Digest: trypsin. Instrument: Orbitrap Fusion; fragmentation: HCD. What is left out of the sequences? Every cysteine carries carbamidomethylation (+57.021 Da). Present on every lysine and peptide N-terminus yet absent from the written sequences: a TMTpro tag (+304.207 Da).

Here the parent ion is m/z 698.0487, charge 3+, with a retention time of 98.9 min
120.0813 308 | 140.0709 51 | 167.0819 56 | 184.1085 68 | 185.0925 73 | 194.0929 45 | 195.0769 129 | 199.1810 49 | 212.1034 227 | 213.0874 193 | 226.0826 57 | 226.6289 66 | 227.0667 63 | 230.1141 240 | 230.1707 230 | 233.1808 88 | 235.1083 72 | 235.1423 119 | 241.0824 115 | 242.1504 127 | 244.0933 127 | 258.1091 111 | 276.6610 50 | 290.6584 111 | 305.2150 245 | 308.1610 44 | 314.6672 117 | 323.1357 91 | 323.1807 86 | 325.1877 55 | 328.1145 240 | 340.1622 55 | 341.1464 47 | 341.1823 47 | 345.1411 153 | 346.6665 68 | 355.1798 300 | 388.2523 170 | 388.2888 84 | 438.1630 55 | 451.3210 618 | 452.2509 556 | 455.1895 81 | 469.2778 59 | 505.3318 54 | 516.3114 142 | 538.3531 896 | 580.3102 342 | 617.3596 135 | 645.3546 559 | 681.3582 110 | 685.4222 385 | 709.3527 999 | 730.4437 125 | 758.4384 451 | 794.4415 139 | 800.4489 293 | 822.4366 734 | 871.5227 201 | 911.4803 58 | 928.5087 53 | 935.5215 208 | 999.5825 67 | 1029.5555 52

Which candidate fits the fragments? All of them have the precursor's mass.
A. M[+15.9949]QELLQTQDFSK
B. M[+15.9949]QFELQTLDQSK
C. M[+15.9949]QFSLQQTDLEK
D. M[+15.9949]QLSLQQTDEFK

It is A, M[+15.9949]QELLQTQDFSK. Matches among the b and y ions: 11 for A, 4 for B, 3 for C and 3 for D.

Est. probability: 99%
Fragment matches: 120.0813 = Imm-F; 212.1034 = internal-QT-H2O; 230.1141 = internal-QT; 235.1083 = internal-FS; 242.1504 = internal-LQ; 244.0933 = internal-QD; 258.1091 = internal-QE; 305.2150 = tag ion; 345.1411 = internal-TQD; 451.3210 = y1+; 452.2509 = b1+; 516.3114 = b2-CH4SO+; 538.3531 = y2+; 580.3102 = b2+; 645.3546 = b3-CH4SO+; 681.3582 = a3+; 685.4222 = y3+; 709.3527 = b3+; 758.4384 = b4-CH4SO+; 794.4415 = a4+; 800.4489 = y4+; 822.4366 = b4+; 871.5227 = b5-CH4SO+; 911.4803 = y5-NH3+; 928.5087 = y5+; 935.5215 = b5+; 999.5825 = b6-CH4SO+; 1029.5555 = y6+